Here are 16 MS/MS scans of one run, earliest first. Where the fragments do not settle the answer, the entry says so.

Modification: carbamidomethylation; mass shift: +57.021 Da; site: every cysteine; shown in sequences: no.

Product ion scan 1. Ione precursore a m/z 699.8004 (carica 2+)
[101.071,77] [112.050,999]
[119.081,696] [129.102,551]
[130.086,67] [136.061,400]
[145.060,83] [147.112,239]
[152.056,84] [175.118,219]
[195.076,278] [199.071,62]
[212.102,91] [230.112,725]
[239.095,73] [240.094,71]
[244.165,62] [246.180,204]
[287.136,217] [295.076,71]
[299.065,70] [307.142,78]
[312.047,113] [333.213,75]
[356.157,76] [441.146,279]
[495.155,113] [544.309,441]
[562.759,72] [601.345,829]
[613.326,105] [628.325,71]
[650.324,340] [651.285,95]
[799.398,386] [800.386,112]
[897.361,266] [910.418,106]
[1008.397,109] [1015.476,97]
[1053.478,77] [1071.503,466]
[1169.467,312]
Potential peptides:
#1 TQGSQGES[Phospho]PNSVK | 0.99
Fragment assignments: y1 147.112, y2 246.180, y3 333.213, y5 544.309, y6^2+ 356.157, y8 897.361, y11 1169.467, b2 230.112, b3 287.136, y1-H2O 129.102, y1-NH3 130.086, y6-H3PO4 613.326, y8-H3PO4 799.398, y9-NH3 1008.397, y11-H3PO4 1071.503, b2-H2O 212.102, immonium Q 101.071

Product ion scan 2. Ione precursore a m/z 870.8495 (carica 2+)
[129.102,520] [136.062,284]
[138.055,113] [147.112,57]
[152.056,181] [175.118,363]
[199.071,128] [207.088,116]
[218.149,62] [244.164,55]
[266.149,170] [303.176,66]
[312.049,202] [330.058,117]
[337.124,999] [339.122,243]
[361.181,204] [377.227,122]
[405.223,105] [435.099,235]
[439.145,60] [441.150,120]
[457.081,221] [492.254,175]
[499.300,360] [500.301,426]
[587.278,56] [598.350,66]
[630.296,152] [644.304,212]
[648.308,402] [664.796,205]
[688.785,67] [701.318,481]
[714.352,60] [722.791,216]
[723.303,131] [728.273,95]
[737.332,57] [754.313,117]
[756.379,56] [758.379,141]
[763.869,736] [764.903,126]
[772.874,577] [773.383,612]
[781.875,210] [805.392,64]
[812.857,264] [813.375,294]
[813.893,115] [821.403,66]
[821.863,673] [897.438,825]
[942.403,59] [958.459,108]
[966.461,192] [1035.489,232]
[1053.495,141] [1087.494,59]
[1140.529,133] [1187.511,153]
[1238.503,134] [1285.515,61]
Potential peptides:
#1 VVS[Phospho]HSSS[Phospho]PVGGPEGER | 0.95
Fragment assignments: y1 175.118, y3 361.181, y5 587.278, y6 644.304, y7 701.318, y9 897.438, y12 1238.503, y10-H3PO4 966.461, y11-H3PO4 1053.495, y12-H3PO4 1140.529, y14-H3PO4^2+ 722.791, b4-H3PO4 405.223, b5-H3PO4 492.254, b9-H3PO4 942.403, p-H3PO4^2+ 821.863

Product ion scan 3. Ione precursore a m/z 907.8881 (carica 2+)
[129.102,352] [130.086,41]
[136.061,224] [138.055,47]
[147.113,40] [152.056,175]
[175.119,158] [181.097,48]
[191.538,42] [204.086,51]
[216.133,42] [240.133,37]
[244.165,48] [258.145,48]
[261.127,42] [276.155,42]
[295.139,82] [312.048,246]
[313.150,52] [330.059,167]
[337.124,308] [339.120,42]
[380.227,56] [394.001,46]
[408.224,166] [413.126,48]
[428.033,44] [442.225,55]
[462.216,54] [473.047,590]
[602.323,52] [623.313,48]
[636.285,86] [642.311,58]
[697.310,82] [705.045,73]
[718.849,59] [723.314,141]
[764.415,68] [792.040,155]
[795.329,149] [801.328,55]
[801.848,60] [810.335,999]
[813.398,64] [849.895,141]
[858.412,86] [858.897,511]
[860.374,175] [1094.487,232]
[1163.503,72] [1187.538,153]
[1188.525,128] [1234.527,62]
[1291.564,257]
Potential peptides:
#1 GGPTLGAS[Phospho]PHHSSSGEEK | 0.99
Fragment assignments: y1 147.113, y2 276.155, y4 462.216, y6 636.285, y7 723.314, y8 860.374, y10 1094.487, b4 313.150, y1-H2O 129.102, y1-NH3 130.086, y2-H2O 258.145, y11-H3PO4 1163.503, y13-H3PO4 1291.564, b4-H2O 295.139, b5-H2O 408.224, b8-H3PO4 623.313, p-H3PO4^2+ 858.897

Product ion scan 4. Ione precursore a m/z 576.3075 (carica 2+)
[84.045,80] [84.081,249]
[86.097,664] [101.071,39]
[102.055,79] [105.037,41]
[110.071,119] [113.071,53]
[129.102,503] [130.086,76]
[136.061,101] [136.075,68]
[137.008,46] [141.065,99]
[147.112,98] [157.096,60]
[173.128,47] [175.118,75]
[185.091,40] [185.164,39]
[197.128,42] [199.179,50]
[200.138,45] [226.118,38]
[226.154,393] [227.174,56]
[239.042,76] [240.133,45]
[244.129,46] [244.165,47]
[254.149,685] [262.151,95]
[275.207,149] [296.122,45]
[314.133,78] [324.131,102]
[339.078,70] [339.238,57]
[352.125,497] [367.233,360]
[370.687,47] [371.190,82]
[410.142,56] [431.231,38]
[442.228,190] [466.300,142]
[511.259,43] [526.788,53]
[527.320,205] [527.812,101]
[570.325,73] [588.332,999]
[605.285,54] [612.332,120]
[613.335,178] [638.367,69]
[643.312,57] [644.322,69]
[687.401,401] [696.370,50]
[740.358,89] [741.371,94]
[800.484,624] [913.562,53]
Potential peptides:
#1 S[Phospho]AILVPSEKK | 0.99
Fragment assignments: y1 147.112, y2 275.207, y5 588.332, y6 687.401, y7 800.484, y8 913.562, b2 239.042, b3 352.125, y1-H2O 129.102, y1-NH3 130.086, y5-H2O 570.325, b2-H3PO4 141.065, b3-H3PO4 254.149, b4-H3PO4 367.233, b5-H3PO4 466.300, a3 324.131, p-H3PO4^2+ 527.320, int PS-CO 157.096, int PS 185.091, int VP 197.128, int IL-CO 199.179, int IL 227.174, int PSE-H2O 296.122, int PSE 314.133, int PSEK 442.228, immonium E-H2O 84.045, immonium K-NH3 84.081, immonium L/I 86.097, immonium E 102.055

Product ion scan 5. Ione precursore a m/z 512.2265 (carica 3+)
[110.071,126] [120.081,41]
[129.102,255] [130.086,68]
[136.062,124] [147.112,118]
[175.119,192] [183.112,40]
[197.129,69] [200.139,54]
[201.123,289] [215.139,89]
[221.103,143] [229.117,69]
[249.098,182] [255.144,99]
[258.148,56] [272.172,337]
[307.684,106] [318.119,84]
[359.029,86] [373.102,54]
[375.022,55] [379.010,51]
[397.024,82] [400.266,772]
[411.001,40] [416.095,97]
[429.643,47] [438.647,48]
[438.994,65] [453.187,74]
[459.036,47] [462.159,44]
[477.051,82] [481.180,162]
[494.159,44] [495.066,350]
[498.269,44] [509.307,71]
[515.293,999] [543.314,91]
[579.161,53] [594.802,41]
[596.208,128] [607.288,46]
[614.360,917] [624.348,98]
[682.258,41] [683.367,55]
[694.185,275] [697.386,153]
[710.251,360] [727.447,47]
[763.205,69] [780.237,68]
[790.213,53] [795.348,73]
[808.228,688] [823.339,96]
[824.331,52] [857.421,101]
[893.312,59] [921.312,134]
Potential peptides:
#1 [Gln->pyro-Glu]-QHS[Phospho]YDNIVDKPR | 0.99
Fragment assignments: y1 175.119, y2 272.172, y3 400.266, y4 515.293, y4^2+ 258.148, y5 614.360, y5^2+ 307.684, y6 727.447, b2 249.098, b3 416.095, b4 579.161, b5 694.185, b6 808.228, b7 921.312, y2-NH3 255.144, y4-NH3 498.269, y10-H3PO4^2+ 594.802, b3-H3PO4 318.119, b4-H3PO4 481.180, b5-H3PO4 596.208, b6-H3PO4 710.251, b6-H2O 790.213, b7-H3PO4 823.339, a2 221.103, a6 780.237, a7 893.312, immonium H 110.071

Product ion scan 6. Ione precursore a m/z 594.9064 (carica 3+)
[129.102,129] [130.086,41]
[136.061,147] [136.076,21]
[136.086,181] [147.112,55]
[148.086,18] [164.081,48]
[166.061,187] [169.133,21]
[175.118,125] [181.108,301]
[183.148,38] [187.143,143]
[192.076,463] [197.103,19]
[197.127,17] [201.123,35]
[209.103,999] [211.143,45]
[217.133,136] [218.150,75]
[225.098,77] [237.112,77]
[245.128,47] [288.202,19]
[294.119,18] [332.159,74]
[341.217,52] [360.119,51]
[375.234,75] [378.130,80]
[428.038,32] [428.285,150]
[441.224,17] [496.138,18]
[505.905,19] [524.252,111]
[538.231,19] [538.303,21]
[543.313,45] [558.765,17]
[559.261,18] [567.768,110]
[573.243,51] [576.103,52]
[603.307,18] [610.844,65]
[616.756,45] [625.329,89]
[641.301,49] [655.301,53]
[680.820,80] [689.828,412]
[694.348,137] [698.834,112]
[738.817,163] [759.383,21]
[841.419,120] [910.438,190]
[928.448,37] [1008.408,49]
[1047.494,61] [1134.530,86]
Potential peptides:
#1 AHPFSHS[Phospho]FS[Phospho]SYSIR | 0.70
#2 AHPFS[Phospho]HSFS[Phospho]SYSIR | 0.20
The doubt is over which residue is modified.
Fragment assignments for the first candidate: y1 175.118, y2 288.202, y3 375.234, y4 538.303, y5 625.329, b2 209.103, y6-H3PO4 694.348, y7-H3PO4 841.419, y8-H3PO4 1008.408, y9-H3PO4^2+ 573.243, y10-H3PO4^2+ 616.756, y12-H3PO4^2+ 738.817, a2 181.108, int PFS 332.159, immonium Y 136.076

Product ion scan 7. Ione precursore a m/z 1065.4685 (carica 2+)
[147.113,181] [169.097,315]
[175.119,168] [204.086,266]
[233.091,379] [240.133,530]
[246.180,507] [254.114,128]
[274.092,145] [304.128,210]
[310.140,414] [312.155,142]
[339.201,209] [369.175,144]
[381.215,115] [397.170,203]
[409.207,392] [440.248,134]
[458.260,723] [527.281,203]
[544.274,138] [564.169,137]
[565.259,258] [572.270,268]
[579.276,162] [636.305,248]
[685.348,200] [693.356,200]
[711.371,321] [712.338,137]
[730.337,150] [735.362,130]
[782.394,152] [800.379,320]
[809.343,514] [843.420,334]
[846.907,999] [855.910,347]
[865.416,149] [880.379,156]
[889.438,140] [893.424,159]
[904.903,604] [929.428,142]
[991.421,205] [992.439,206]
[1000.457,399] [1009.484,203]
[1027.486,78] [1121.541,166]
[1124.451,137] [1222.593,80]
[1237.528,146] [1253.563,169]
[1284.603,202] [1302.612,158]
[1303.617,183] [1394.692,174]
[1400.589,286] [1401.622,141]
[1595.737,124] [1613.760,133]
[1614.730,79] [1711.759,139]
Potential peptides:
#1 YSAPPDVYLDEAPSS[Phospho]PDVK | 0.95
Fragment assignments: y1 147.113, y2 246.180, y4 458.260, y7 809.343, y8 880.379, y10 1124.451, y11 1237.528, y12 1400.589, y15 1711.759, y16^2+ 904.903, b7 730.337, y4-H2O 440.248, y5-H3PO4 527.281, y7-H3PO4 711.371, y8-H3PO4 782.394, y9-H2O 991.421, y12-H3PO4 1302.612, y15-H3PO4 1613.760, y16-H3PO4^2+ 855.910, b2-H2O 233.091, b3-H2O 304.128, int PPD 310.140, int PDV 312.155, int PPDV 409.207, int PSS[Phospho]PD 564.169, int PPDVY 572.270, y12-H3PO4 isotope 1303.617

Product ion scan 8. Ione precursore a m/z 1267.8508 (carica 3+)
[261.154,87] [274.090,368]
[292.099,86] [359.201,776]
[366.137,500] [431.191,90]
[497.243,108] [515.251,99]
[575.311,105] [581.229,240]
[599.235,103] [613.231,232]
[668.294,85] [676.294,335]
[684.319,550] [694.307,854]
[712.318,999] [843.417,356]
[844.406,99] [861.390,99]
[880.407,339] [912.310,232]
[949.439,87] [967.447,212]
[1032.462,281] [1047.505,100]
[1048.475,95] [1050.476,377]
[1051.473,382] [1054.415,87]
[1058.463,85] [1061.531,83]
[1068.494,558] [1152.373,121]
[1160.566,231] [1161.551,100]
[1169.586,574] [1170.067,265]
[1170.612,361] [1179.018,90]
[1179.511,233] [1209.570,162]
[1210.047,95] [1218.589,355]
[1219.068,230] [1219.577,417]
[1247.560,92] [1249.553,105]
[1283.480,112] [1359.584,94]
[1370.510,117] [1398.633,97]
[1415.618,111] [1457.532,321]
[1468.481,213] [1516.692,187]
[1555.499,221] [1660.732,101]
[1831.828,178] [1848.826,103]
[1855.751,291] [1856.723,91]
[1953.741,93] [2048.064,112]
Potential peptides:
#1 GEHSSTLPASTPSYTSGTSPTSLSSLEEDS[Phospho]DS[Phospho]SPSR | 0.85
#2 something else | 0.15
Fragment assignments: y3 359.201, y5 613.231, y12 1468.481, y13 1555.499, y17 1953.741, b6 599.235, b7 712.318, b9 880.407, b10 967.447, b11 1068.494, b14 1415.618, b15 1516.692, b17 1660.732, b19 1848.826, y5-H3PO4 515.251, y8-H3PO4 912.310, y11-H3PO4 1283.480, y12-H3PO4 1370.510, y13-H3PO4 1457.532, y17-H3PO4 1855.751, b6-H2O 581.229, b7-H2O 694.307, b10-H2O 949.439, b11-H2O 1050.476, b22-H2O^2+ 1058.463, b11-H2O isotope 1051.473

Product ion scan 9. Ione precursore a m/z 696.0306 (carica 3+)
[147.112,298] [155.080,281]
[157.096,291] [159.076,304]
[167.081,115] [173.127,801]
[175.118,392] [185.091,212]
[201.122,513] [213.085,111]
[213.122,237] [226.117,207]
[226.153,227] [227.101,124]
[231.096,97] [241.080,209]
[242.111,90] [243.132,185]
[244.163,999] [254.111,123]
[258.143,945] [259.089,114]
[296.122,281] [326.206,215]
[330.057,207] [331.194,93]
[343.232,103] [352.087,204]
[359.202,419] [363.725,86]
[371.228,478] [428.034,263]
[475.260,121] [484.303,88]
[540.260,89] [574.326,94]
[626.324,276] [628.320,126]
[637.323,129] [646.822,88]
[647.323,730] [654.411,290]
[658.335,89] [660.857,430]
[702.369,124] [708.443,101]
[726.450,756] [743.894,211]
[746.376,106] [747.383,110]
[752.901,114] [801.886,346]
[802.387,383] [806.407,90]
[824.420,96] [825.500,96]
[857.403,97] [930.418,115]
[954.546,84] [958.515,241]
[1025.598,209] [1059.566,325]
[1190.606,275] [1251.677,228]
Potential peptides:
#1 TGVLLPSS[Phospho]PEAEVPGKLSPK | 0.95
Fragment assignments: y1 147.112, y2 244.163, y3 331.194, y7 726.450, y7^2+ 363.725, y8 825.500, y9 954.546, y10 1025.598, y12 1251.677, y15^2+ 801.886, b2 159.076, b3 258.143, b4 371.228, b5 484.303, y2-H2O 226.153, y3-H2O^2+ 157.096, y7-H2O 708.443, y13-H3PO4^2+ 660.857, y15-H3PO4^2+ 752.901, a4 343.232, int PSS[Phospho] 352.087, y15^2+ isotope 802.387

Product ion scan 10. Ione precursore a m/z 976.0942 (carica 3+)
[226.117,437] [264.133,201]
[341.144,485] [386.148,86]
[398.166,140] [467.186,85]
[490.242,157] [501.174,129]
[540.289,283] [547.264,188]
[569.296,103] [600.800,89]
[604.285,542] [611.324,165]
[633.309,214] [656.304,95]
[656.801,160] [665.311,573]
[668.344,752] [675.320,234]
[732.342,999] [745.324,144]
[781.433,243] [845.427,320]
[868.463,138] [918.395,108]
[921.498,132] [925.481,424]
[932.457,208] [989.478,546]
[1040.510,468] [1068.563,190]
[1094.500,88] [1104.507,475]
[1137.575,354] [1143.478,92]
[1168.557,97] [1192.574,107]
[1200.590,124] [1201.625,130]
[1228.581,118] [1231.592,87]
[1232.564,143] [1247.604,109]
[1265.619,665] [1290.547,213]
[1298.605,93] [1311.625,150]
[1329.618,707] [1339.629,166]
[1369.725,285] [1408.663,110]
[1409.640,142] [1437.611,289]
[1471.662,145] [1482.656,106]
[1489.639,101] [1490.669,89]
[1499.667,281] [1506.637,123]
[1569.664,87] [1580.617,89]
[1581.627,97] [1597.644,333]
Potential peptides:
#1 DSS[Phospho]PPGPRPTAFFCPQDGSLGAGGPAM[Oxidation]R | 0.65
#2 DS[Phospho]SPPGPRPTAFFCPQDGSLGAGGPAM[Oxidation]R | 0.30
The doubt is over which residue is modified.
Fragment assignments for the first candidate: y4 490.242, y5 547.264, y6 604.285, y7 675.320, y8 732.342, y9 845.427, y10 932.457, y11 989.478, y12 1104.507, y13 1232.564, y14 1329.618, y14^2+ 665.311, y15 1489.639, y15^2+ 745.324, b11 1143.478, b12 1290.547, b13 1437.611, b14 1597.644, y6-CH4SO 540.289, y7-CH4SO 611.324, y8-CH4SO 668.344, y9-CH4SO 781.433, y10-CH4SO 868.463, y11-CH4SO 925.481, y12-CH4SO 1040.510, y14-CH4SO 1265.619, y14-CH4SO^2+ 633.309, y14-H2O^2+ 656.304, y14-NH3^2+ 656.801, b12-H3PO4 1192.574, b13-H3PO4 1339.629, b14-H3PO4 1499.667, b14-NH3 1580.617, int PQ 226.117, int PQD 341.144, int CPQ 386.148, int PQDG 398.166, int CPQD 501.174, b14-NH3 isotope 1581.627

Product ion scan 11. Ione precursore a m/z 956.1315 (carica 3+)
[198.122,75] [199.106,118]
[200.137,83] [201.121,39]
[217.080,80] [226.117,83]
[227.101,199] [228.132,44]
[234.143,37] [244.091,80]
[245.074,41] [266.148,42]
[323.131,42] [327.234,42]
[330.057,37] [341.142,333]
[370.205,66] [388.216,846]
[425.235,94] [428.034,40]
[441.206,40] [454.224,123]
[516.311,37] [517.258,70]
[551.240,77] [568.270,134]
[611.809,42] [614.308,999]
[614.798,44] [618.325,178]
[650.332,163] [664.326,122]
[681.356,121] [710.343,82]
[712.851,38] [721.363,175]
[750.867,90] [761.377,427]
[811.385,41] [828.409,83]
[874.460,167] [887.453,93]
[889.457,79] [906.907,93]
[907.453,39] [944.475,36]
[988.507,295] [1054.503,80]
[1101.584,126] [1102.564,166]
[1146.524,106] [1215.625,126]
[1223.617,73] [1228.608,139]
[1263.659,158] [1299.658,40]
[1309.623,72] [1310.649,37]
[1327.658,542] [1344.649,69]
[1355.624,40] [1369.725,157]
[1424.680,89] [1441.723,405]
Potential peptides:
#1 KVVGSM[Oxidation]PTAGSAGS[Phospho]VPENLNLFPEPGSK | 0.65
#2 KVVGSM[Oxidation]PTAGS[Phospho]AGSVPENLNLFPEPGSK | 0.30
The doubt is over which residue is modified.
Fragment assignments for the first candidate: y2 234.143, y4 388.216, y5 517.258, y6 614.308, y7 761.377, y8 874.460, y9 988.507, y10 1101.584, y11 1215.625, y13 1441.723, y13^2+ 721.363, b3 327.234, b6 618.325, b9 887.453, b10 944.475, y4-H2O 370.205, y13-NH3 1424.680, b14-H3PO4^2+ 614.798, b15-H3PO4 1327.658, b15-H3PO4^2+ 664.326, b16-H3PO4^2+ 712.851, int PT 199.106, int NL-CO 200.137, int PE 227.101, int NL 228.132, int EN 244.091, int PEN-H2O 323.131, int PEN 341.142, int PENL 454.224, int PENLN 568.270, int PENLNL 681.356

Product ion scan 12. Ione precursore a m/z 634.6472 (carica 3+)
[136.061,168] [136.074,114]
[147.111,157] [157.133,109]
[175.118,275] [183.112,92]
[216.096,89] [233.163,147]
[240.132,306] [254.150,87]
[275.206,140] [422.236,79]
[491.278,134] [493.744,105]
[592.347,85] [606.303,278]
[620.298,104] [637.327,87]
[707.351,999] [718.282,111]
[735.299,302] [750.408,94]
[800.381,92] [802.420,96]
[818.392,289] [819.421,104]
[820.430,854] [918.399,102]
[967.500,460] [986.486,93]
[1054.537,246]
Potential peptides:
#1 [Gln->pyro-Glu]-QKS[Phospho]LTNLSFLTDSEKK | 0.85
#2 [Gln->pyro-Glu]-QKSLT[Phospho]NLSFLTDSEKK | 0.15
The doubt is over which residue is modified.
Fragment assignments for the first candidate: y1 147.111, y2 275.206, y4 491.278, y5 606.303, y6 707.351, y7 820.430, y8 967.500, y9 1054.537, b2 240.132, b6 735.299, y7-H2O 802.420, b4-H3PO4 422.236, b6-H3PO4 637.327, b7-H3PO4 750.408, int TN 216.096

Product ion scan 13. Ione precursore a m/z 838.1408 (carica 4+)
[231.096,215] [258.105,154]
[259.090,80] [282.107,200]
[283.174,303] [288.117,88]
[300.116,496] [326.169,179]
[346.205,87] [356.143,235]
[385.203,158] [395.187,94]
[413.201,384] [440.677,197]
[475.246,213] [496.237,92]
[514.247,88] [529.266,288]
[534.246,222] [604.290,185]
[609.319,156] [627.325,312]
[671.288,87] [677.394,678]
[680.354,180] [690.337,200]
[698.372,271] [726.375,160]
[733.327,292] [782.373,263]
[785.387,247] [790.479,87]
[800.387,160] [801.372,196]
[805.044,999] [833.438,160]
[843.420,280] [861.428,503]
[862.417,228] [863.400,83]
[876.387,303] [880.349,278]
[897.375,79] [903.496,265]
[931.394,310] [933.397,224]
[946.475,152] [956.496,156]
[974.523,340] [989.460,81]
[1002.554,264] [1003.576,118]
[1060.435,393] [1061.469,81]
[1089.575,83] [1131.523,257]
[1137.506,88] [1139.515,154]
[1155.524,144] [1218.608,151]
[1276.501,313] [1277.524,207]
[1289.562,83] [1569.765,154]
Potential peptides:
#1 TPDSLIAYIPGKPSPIPEVSEES[Phospho]EEEEQAK | 0.85
#2 something else | 0.15
Fragment assignments: y3 346.205, y4 475.246, y5 604.290, y6 733.327, b5 514.247, b6 627.325, b7 698.372, b8 861.428, b9 974.523, y8-H3PO4 931.394, y9-H3PO4 1060.435, y11-H3PO4 1276.501, y21-H3PO4^2+ 1139.515, b5-H2O 496.237, b6-H2O 609.319, b7-H2O 680.354, b8-H2O 843.420, b9-H2O 956.496, a8 833.438, int PDS-H2O 282.107, int PGK 283.174, int PDS 300.116, int PEV 326.169, int PDSL 413.201

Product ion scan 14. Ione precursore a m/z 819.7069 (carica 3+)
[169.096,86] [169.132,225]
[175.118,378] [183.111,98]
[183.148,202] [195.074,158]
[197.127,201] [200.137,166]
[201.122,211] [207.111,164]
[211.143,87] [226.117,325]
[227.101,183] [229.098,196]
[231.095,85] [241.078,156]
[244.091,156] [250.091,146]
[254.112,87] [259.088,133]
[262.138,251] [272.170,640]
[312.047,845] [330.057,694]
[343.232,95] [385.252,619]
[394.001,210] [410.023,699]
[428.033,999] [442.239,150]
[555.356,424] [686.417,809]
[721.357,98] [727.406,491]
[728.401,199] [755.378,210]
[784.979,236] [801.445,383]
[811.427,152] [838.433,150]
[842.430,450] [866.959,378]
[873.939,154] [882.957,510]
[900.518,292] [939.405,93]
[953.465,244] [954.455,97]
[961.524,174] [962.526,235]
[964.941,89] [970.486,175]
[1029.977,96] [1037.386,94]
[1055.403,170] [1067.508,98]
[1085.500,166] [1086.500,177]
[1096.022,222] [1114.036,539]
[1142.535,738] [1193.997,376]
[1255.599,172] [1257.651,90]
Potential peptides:
#1 APGEST[Phospho]PTSFFIGDQDGDAVLPR | 0.55
#2 APGES[Phospho]TPTSFFIGDQDGDAVLPR | 0.25
#3 APGESTPT[Phospho]SFFIGDQDGDAVLPR | 0.10
#4 APGESTPTS[Phospho]FFIGDQDGDAVLPR | 0.05
The doubt is over which residue is modified.
Fragment assignments for the first candidate: y1 175.118, y2 272.170, y3 385.252, y5 555.356, y7 727.406, y8 842.430, y9 970.486, y11 1142.535, b2 169.096, b3 226.117, b10 1055.403, y9-NH3 953.465, y10-H2O 1067.508, b10-H2O 1037.386, int GDA 244.091

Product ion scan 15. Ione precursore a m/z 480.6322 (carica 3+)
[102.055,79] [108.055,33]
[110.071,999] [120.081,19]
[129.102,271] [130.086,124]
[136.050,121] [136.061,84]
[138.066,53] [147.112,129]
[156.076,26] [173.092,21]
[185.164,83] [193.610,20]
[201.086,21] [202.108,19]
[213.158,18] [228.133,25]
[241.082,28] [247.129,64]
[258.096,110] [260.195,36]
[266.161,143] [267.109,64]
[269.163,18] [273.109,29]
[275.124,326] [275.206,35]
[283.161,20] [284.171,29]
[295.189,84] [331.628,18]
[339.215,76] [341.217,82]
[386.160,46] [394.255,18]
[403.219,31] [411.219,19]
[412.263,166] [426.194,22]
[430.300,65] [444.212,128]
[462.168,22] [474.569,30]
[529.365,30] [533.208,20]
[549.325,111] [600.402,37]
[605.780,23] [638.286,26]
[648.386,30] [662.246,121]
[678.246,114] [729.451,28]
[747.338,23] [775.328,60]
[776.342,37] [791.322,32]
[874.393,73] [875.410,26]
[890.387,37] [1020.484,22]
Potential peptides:
#1 IVQVVTAEAVAVLK | 0.90
Fragment assignments: y1 147.112, y2 260.195, y4 430.300, y5 529.365, y6 600.402, y7 729.451, b2 213.158, b3 341.217, y1-H2O 129.102, y1-NH3 130.086, a2 185.164, immonium E 102.055

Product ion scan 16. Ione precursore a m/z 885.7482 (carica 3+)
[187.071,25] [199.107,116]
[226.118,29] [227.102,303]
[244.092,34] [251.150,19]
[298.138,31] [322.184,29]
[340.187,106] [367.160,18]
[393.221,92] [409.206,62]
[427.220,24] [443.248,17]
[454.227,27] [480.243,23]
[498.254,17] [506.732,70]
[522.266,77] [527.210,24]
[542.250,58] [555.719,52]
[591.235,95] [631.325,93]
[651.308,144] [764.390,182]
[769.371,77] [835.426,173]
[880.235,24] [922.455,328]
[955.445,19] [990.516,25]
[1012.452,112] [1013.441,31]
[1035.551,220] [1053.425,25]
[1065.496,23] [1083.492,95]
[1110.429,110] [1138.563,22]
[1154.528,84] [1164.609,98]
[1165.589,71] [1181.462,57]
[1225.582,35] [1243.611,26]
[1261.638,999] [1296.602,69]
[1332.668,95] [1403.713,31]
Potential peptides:
#1 LSLES[Phospho]EGAGEGAAAAPELSALEEAFR | 0.90
#2 LS[Phospho]LESEGAGEGAAAAPELSALEEAFR | 0.05
The doubt is over which residue is modified.
Fragment assignments for the first candidate: y2 322.184, y3 393.221, y4 522.266, y5 651.308, y6 764.390, y7 835.426, y8 922.455, y9 1035.551, y11 1261.638, y11^2+ 631.325, y12 1332.668, y13 1403.713, b4 443.248, b10 1053.425, b11 1110.429, b12 1181.462, y7-H2O^2+ 409.206, y11-H2O 1243.611, b8-H3PO4 769.371, b10-H3PO4 955.445, b11-H3PO4 1012.452, b12-H3PO4 1083.492, b13-H3PO4 1154.528, b14-H3PO4 1225.582, b15-H3PO4 1296.602, int EG 187.071, int PE-CO 199.107, int PE 227.102, int GEG 244.092, int APE 298.138, int PEL 340.187, int PELS 427.220, int PELSA 498.254

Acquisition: Organisms in this study: Macaca mulatta and Rattus norvegicus. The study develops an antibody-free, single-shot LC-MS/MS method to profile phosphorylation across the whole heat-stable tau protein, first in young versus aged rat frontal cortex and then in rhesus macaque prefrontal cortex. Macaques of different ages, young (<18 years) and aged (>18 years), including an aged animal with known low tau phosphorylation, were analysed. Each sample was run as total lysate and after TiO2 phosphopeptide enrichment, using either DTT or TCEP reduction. Conditions of this sample: material: dorsolateral prefrontal cortex; time: 25.3 years of age; age group: aged; extract: heat-stable fraction, TiO2 phosphopeptide enrichment. Protein digestion was performed with trypsin. Source instrument: Q Exactive.